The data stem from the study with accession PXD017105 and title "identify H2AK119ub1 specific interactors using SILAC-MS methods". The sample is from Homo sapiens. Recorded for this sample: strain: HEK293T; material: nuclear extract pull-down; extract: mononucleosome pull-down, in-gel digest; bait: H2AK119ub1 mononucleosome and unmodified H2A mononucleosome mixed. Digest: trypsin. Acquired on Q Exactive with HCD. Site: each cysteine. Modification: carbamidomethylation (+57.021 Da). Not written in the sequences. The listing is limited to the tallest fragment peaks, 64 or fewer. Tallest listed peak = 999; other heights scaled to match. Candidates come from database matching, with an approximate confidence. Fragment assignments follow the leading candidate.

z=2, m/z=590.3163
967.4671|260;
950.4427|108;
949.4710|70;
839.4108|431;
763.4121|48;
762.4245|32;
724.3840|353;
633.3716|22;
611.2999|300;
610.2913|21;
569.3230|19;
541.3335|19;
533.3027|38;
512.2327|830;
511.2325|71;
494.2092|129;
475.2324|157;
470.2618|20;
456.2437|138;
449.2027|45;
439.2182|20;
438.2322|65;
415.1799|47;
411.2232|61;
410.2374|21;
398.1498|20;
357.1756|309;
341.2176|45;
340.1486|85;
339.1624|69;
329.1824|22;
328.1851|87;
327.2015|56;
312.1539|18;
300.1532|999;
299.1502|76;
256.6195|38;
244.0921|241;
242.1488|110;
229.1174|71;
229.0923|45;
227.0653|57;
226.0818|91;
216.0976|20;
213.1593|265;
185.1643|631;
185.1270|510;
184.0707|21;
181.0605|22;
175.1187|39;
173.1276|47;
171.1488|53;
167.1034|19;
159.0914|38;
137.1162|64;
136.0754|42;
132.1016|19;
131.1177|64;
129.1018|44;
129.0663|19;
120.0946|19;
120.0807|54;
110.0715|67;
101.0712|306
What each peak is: 101.07 = Q immonium, 185.13 = y1+, 185.16 = a2+, 213.16 = b2+, 216.10 = int. QD-CO, 229.12 = int. DL, 242.15 = int. LQ, 244.09 = int. QD, 300.15 = y2+, 312.15 = int. VPD, 328.19 = int. DLV, 341.22 = b3+, 357.18 = int. LQD, 398.15 = y3-NH3+, 415.18 = y3+, 438.23 = b4-H2O+, 439.22 = b4-NH3+, 456.24 = b4+, 470.26 = int. LQDL, 475.23 = y8-H2O++, 512.23 = y4+, 541.33 = a5+, 569.32 = b5+, 611.30 = y5+, 724.38 = y6+, 839.41 = y7+, 950.44 = y8-NH3+, 967.47 = y8+
Putative peptide: VLQDLVPDDR[+10.0083]
Confidence: 0.99
Formula: C44[13C]6H84N10[15N]4O18; Cleavages seen: 8 of 9; From protein: Zinc finger protein 512 (ZNF512, Q96ME7); Protein's organism: Homo sapiens